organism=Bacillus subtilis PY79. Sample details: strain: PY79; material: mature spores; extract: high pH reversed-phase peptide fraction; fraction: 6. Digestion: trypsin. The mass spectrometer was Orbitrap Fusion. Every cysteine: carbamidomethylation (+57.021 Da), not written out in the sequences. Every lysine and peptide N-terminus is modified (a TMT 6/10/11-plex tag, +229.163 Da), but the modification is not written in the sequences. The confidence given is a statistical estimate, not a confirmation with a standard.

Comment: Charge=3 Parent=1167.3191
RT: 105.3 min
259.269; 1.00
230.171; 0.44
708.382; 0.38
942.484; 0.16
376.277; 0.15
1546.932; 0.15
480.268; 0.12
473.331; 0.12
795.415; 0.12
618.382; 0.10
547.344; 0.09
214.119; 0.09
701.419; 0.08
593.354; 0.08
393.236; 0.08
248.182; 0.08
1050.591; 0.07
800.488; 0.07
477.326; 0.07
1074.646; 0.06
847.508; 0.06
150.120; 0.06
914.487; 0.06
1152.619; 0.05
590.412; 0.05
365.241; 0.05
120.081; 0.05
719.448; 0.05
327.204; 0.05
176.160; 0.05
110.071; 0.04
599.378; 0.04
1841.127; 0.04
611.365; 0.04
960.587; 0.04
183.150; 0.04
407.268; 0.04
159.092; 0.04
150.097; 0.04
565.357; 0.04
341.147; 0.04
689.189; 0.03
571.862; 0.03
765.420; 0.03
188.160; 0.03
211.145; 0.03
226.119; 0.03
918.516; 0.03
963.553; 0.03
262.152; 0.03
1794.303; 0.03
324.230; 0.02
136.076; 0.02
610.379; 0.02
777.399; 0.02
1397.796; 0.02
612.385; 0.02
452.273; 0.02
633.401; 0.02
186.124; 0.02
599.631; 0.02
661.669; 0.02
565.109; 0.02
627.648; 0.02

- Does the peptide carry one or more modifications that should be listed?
  No.

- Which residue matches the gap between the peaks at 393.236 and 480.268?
  gap=87.032; residue=serine (S); residue mass=87.032

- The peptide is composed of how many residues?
  Number of residues: 25.

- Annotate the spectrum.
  {"376.277": "y1", "477.326": "y2", "590.412": "y3", "719.448": "y4", "847.508": "y5", "960.587": "y6", "1074.646": "y7", "1546.932": "y9", "918.516": "y12^2+", "393.236": "b1", "480.268": "b2", "593.354": "b3", "777.399": "b5-17", "365.241": "a1", "452.273": "a2", "565.357": "a3", "324.230": "internal-PIL", "120.081": "imm F", "136.076": "imm Y", "230.171": "whole tag"}

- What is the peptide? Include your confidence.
  YSLNSFPILTLSVSSDKDNLQELTK [99%]

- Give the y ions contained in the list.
  y1, y2, y3, y4, y5, y6, y7, y9 and y12.